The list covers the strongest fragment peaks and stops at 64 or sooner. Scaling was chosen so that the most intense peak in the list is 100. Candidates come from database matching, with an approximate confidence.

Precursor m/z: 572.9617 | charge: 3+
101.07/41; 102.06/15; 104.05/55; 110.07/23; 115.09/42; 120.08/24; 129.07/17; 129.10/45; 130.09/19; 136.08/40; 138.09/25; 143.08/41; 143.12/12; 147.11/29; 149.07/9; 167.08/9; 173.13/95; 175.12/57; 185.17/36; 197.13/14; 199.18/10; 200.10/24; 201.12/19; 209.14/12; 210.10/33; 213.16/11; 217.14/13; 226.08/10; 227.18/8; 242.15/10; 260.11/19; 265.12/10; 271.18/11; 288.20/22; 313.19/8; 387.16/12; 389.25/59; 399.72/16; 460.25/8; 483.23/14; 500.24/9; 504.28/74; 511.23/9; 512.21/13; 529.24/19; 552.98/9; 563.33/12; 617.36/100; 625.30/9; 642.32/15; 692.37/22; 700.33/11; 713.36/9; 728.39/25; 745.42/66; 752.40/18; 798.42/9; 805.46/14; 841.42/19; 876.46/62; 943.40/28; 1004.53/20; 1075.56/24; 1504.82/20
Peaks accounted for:
ion	m/z
y1 +R	175.12
y2 +L	288.20
y3 +T	389.25
y4 +D	504.28
y5 +L	617.36
y6 +Q	745.42
y7 +M	876.46
y8 +Q	1004.53
y9 +A	1075.56
b2 +AA	143.08
b6	529.24
b7 +L	642.32
b8 +A	713.36
b9 +Q	841.42
y2-NH3	271.18
y6-NH3	728.39
b6-H2O	511.23
b6-NH3	512.21
b7-NH3	625.30
a2	115.09
int AQ	200.10
int QL	242.15
int QM	260.11
int QLA	313.19
int SGNQ	387.16
Imm-Q	101.07
Imm-M	104.05
Suggested sequence: AASGNQLAQMQLDTLR
Chance of being right: 99%
Mass error: +0.5 ppm; Intensity explained: 54%; Bonds covered: 11 of 15; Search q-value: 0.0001; Organism: Bacillus subtilis; Neutral mass: 1715.863 Da; Order not shown by the fragments: S3-Q6

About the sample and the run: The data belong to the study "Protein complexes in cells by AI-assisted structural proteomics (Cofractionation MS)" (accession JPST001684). The sample was taken from Bacillus subtilis subsp. subtilis str. 168. Digest: trypsin. Spectrometer: Q Exactive.